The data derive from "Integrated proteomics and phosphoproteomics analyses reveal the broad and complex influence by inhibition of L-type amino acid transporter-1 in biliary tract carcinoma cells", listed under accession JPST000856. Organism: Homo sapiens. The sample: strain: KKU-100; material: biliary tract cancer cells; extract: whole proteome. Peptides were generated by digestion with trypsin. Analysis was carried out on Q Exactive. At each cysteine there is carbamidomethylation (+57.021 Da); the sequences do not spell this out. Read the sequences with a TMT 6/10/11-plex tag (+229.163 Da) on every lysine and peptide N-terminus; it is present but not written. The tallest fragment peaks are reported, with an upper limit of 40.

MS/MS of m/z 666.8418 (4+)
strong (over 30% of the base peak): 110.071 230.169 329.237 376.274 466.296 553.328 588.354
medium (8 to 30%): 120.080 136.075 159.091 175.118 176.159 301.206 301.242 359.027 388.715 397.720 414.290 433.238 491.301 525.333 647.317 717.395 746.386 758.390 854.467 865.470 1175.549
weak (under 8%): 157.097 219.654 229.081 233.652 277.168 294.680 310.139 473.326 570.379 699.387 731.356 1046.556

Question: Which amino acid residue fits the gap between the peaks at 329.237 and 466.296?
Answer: Gap 137.059: histidine (H), residue mass 137.059.

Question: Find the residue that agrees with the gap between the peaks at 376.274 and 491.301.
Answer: gap=115.027; residue=aspartate (D); residue mass=115.027

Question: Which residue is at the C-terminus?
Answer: Lysine, symbol K.

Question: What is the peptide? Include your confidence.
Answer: VHSPSGAVEECHVSELEPDK [firm]

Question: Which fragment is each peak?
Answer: 110.071 = imm H, 376.274 = y1, 230.169 = tag ion, 588.354 = y3, 553.328 = b3, 329.237 = b1, 466.296 = b2, 491.301 = y2, 433.238 = b7++, 301.242 = a1, 397.720 = b6++, 525.333 = a3, 865.470 = b7, 388.715 = b6-H2O++, 717.395 = y4, 699.387 = y4-H2O, 1046.556 = y7, 277.168 = b3++, 233.652 = b2++, 294.680 = y3++